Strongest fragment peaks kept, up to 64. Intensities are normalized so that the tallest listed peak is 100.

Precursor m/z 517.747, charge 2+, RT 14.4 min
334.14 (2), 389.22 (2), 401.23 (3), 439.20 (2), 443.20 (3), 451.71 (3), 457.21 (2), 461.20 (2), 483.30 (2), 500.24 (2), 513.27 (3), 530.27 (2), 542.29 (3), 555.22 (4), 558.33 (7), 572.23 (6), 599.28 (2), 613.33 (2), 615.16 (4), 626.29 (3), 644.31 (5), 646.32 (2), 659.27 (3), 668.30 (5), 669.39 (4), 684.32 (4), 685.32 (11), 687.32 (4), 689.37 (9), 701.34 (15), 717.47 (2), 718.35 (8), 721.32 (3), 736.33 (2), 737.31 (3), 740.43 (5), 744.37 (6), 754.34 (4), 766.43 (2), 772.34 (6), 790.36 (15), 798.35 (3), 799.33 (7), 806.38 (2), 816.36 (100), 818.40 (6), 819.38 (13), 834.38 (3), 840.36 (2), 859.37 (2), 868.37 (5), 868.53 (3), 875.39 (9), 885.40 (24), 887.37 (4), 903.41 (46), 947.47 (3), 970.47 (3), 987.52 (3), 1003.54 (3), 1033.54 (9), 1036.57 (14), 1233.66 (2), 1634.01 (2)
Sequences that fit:
1) MLRENGDSL (high)
Elemental formula: C41H71N13O16S; Intensity explained: 37%; Bonds covered: 6 of 8; Protein: Interferon-induced GTP-binding protein Mx2 (MX2, P20592); Precursor neutral mass: 1033.479 Da; Stretches of unproven order: M1-L2, S8-L9
Fragment ions: 816.36: b7+, 790.36: y7+, 701.34: b6+, 799.33: b7-NH3+, 772.34: y7-H2O+, 644.31: b5+, 684.32: b6-NH3+, 401.23: b3+, 798.35: b7-H2O+, 457.21: int(RENG), 530.27: b4+

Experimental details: The sample is from Homo sapiens. Sample conditions: material: pleural effusion cells; clinical group: epithelioid malignant pleural mesothelioma; extract: HLA class I peptides (W6/32 immunoprecipitation). No protease was added before measurement. Data acquired on Bruker Daltonics timsTOF series.